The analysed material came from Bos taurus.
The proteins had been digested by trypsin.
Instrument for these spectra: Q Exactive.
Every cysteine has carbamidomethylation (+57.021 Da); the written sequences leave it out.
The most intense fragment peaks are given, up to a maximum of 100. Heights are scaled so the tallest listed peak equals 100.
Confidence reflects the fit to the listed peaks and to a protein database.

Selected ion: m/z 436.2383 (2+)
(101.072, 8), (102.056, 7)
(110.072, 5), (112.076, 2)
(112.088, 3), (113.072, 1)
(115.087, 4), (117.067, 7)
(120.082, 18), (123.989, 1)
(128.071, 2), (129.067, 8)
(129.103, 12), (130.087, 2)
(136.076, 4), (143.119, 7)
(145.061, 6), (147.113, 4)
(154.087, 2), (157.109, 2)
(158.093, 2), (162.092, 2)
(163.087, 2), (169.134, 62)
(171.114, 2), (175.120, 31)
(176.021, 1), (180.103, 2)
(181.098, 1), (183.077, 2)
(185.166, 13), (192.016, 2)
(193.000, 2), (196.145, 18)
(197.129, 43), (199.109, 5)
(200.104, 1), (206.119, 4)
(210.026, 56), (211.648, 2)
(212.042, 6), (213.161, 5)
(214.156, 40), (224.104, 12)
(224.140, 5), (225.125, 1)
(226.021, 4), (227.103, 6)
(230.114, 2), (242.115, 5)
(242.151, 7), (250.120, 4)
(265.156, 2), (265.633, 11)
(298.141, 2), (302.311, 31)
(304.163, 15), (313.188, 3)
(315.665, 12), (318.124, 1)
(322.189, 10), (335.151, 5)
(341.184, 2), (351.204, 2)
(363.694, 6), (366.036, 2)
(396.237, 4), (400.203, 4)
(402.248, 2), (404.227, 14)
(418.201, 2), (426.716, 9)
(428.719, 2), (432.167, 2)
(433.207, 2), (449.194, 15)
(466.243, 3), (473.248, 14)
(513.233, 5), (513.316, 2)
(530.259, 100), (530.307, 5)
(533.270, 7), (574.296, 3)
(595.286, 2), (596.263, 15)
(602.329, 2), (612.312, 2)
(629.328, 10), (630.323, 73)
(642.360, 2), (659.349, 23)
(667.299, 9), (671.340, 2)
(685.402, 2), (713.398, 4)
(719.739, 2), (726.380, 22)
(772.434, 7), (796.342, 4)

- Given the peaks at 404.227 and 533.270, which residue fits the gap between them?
  Gap 129.043: glutamate (E), residue mass 129.043.

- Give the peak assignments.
  y1 +R = 175.120 | y4 +ASA = 404.227 | y5 +E = 533.270 | y6 +P = 630.323 | y6 2+ = 315.665 | b2 +QI = 242.151 | y1-H2O = 157.109 | y1-NH3 = 158.093 | y6-H2O = 612.312 | y7-NH3 = 726.380 | y7-NH3 2+ = 363.694 | b2-H2O = 224.140 | b2-NH3 = 225.125 | a1 = 101.072 | a2 = 214.156 | internal ASA = 230.114 | internal PEA = 298.141 | Imm-E = 102.056 | Imm-R-NH3 = 112.088

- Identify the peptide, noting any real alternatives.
  QIPEASAR (confidence 0.95)

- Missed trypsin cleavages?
  Zero missed sites.

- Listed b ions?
  b2.

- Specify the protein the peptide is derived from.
  Septin-1 (SEPTIN1, A5PJU9), residues 55 to 62.